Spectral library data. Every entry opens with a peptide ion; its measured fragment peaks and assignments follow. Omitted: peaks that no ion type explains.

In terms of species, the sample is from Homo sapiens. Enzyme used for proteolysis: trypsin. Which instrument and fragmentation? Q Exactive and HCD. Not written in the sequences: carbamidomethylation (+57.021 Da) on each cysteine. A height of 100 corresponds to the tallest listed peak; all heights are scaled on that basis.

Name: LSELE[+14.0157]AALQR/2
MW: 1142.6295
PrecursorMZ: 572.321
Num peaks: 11
183.1132 24 b2-H2O
201.1237 51 b2
312.1547 68 b3-H2O
330.1670 30 b3
416.2626 12 y3
487.2989 39 y4
558.3364 68 y5
701.3956 100 y6
814.4766 49 y7
943.5187 41 y8
1030.5464 41 y9
Conf.: good, 90%